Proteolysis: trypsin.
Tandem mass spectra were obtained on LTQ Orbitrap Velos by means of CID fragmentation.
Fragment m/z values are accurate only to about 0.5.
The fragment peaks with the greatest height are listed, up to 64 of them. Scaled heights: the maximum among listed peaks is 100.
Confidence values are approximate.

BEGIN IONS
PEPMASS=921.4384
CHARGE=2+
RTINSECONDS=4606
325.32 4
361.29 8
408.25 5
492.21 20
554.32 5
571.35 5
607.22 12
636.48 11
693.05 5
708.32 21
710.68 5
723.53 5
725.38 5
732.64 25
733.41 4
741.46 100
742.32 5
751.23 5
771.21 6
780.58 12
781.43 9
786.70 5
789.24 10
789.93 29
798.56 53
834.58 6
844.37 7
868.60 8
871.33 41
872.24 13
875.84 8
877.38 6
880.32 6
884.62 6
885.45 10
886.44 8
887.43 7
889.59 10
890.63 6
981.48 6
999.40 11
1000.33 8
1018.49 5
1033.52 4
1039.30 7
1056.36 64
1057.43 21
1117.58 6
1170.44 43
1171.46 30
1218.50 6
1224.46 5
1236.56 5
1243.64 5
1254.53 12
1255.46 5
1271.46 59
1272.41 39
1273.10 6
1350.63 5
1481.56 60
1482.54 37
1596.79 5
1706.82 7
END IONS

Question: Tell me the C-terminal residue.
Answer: Residue: arginine (R).

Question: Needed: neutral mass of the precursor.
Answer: The m/z less the proton mass (1.00728), all multiplied by 2, is 1840.862 Da.

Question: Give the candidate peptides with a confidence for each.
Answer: FVNPITNGQYTDSTER (almost certain)

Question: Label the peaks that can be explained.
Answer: y13++ 741.46, y9 1056.36, y13 1481.56, y11 1271.46, y14++ 798.56, y10 1170.44, y7 871.33, y11 13C 1272.41, y13 13C 1482.54, y10 13C 1171.46, y6 708.32, y9 13C 1057.43, y4 492.21, y7 13C 872.24, y5 607.22, y11-NH3 1254.53, y8 999.40, y11++ 636.48, y14-H2O++ 789.24, y8 13C 1000.33, y9-NH3 1039.30, b11-NH3 1218.50, b10-NH3 1117.58, y8-H2O 981.48, y11-NH3 13C 1255.46, b12 1350.63, b5 571.35, b5-NH3 554.32

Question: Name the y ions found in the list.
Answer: y4, y5, y6, y7, y8, y9, y10, y11, y13 and y14.